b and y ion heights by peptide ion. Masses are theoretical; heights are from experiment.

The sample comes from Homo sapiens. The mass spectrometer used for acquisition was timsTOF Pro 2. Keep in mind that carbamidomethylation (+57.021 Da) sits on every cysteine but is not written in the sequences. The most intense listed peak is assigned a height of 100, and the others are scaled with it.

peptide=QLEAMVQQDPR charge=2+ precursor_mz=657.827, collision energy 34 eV
1) pic 272.172 / 15 [y2]
2) pic 573.270 / 37 [b5]
3) pic 643.316 / 32 [y5]
4) pic 742.384 / 53 [y6]
5) pic 873.425 / 46 [y7]
6) pic 944.462 / 59 [y8]
7) pic 1073.504 / 100 [y9]

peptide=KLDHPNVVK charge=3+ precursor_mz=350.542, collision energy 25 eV
1) pic 246.181 / 33 [y2]
2) pic 278.676 / 67 [y5++]
3) pic 345.250 / 69 [y3]
4) pic 347.206 / 65 [y6++]
5) pic 353.188 / 83 [b6++]
6) pic 459.293 / 81 [y4]
7) pic 461.261 / 61 [y8++]
8) pic 494.272 / 89 [b4]
9) pic 556.345 / 84 [y5]
10) pic 705.368 / 47 [b6]
11) pic 808.431 / 100 [y7]

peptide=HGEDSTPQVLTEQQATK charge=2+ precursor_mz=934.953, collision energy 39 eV
1) pic 324.130 / 21 [b3]
2) pic 526.189 / 19 [b5]
3) pic 627.237 / 89 [b6]
4) pic 704.357 / 72 [y6]
5) pic 918.489 / 96 [y8]
6) pic 951.417 / 42 [b9]
7) pic 1242.669 / 100 [y11]
8) pic 1294.591 / 70 [b12]
9) pic 1343.717 / 19 [y12]

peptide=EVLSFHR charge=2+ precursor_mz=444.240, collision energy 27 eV
1) pic 229.118 / 10 [b2]
2) pic 312.178 / 15 [y2]
3) pic 459.246 / 23 [y3]
4) pic 546.278 / 100 [y4]
5) pic 659.362 / 40 [y5]
6) pic 758.431 / 4 [y6]

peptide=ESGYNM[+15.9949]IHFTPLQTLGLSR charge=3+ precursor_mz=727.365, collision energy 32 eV
1) pic 262.151 / 61 [y2]
2) pic 323.698 / 81 [y6++]
3) pic 432.257 / 66 [y4]
4) pic 492.795 / 100 [y9++]
5) pic 545.341 / 45 [y5]
6) pic 646.388 / 55 [y6]
7) pic 647.282 / 43 [b11++]
8) pic 703.824 / 89 [b12++]
9) pic 774.447 / 28 [y7]
10) pic 872.464 / 11 [y15++]
11) pic 982.507 / 26 [y17++]
12) pic 984.584 / 46 [y9]

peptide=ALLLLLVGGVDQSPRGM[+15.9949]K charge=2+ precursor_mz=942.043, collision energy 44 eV
1) pic 298.213 / 79 [b3]
2) pic 411.297 / 100 [b4]
3) pic 524.381 / 31 [b5]
4) pic 1359.705 / 18 [y13]
5) pic 1472.789 / 14 [y14]

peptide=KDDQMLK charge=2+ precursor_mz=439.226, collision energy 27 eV
1) pic 244.129 / 7 [b2]
2) pic 260.197 / 27 [y2]
3) pic 359.156 / 18 [b3]
4) pic 391.237 / 31 [y3]
5) pic 487.215 / 45 [b4]
6) pic 519.296 / 15 [y4]
7) pic 618.255 / 49 [b5]
8) pic 634.323 / 20 [y5]
9) pic 731.339 / 23 [b6]
10) pic 749.350 / 100 [y6]

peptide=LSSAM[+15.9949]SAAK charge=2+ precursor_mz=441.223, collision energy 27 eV
1) pic 288.155 / 14 [b3]
2) pic 359.193 / 29 [b4]
3) pic 376.219 / 22 [y4]
4) pic 523.254 / 35 [y5]
5) pic 594.292 / 33 [y6]
6) pic 664.297 / 26 [b7]
7) pic 681.324 / 100 [y7]
8) pic 768.356 / 78 [y8]

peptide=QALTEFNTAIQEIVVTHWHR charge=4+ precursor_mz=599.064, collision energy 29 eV
1) pic 312.178 / 22 [y2]
2) pic 313.187 / 27 [b3]
3) pic 318.162 / 27 [y4++]
4) pic 368.686 / 32 [y5++]
5) pic 414.235 / 17 [b4]
6) pic 418.220 / 18 [y6++]
7) pic 467.754 / 54 [y7++]
8) pic 498.257 / 76 [y3]
9) pic 524.296 / 14 [y8++]
10) pic 543.277 / 42 [b5]
11) pic 588.817 / 46 [y9++]
12) pic 635.316 / 31 [y4]
13) pic 652.847 / 60 [y10++]
14) pic 690.346 / 29 [b6]
15) pic 709.389 / 58 [y11++]
16) pic 736.364 / 100 [y5]
17) pic 744.907 / 28 [y12++]
18) pic 795.431 / 10 [y13++]
19) pic 804.389 / 43 [b7]
20) pic 835.432 / 36 [y6]
21) pic 852.452 / 9 [y14++]
22) pic 905.436 / 8 [b8]
23) pic 925.987 / 4 [y15++]
24) pic 934.501 / 54 [y7]
25) pic 976.473 / 9 [b9]
26) pic 1047.585 / 21 [y8]
27) pic 1089.557 / 8 [b10]
28) pic 1176.627 / 16 [y9]

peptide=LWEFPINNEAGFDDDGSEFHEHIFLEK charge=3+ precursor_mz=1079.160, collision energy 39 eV
1) pic 300.171 / 75 [b2]
2) pic 429.213 / 33 [b3]
3) pic 576.282 / 100 [b4]
4) pic 673.334 / 38 [b5]
5) pic 736.862 / 70 [y12++]
6) pic 1046.966 / 73 [y18++]
7) pic 1111.487 / 50 [y19++]

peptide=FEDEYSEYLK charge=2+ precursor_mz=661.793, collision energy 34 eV
1) pic 260.197 / 47 [y2]
2) pic 277.118 / 66 [b2]
3) pic 392.145 / 18 [b3]
4) pic 423.260 / 56 [y3]
5) pic 521.188 / 47 [b4]
6) pic 552.303 / 71 [y4]
7) pic 639.335 / 100 [y5]
8) pic 684.251 / 29 [b5]
9) pic 771.283 / 24 [b6]
10) pic 802.398 / 59 [y6]
11) pic 900.326 / 9 [b7]
12) pic 931.441 / 27 [y7]
13) pic 1046.468 / 39 [y8]
14) pic 1175.510 / 8 [y9]